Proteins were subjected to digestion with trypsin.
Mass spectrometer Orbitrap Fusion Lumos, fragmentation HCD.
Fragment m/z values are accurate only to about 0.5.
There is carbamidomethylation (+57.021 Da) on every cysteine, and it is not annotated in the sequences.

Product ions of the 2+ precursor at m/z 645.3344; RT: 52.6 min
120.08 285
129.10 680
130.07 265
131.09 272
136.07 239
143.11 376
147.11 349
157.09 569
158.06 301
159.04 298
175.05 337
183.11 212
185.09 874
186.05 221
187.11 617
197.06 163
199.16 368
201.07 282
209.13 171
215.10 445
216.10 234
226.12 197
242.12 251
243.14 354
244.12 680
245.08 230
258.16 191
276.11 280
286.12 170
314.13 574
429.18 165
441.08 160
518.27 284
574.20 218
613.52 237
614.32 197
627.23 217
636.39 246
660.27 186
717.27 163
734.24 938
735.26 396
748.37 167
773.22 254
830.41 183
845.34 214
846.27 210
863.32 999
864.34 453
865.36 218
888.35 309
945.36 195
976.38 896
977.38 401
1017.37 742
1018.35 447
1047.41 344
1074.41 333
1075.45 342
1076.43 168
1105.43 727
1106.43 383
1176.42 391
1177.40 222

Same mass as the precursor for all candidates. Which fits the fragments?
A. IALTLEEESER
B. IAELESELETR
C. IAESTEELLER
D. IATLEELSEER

IAELESELETR, option B.

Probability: 99%
Peak labels: 157.09 a2+; 175.05 y1+; 185.09 b2+; 258.16 y2-H2O+; 276.11 y2+; 286.12 a3+; 314.13 b3+; 518.27 y4+; 636.39 precursor-H2O++; 717.27 y6-NH3+; 734.24 y6+; 735.26 y6+ isotope; 845.34 y7-H2O+; 863.32 y7+; 864.34 y7+ isotope; 976.38 y8+; 977.38 y8+ isotope; 1105.43 y9+; 1106.43 y9+ isotope; 1176.42 y10+; 1177.40 y10+ isotope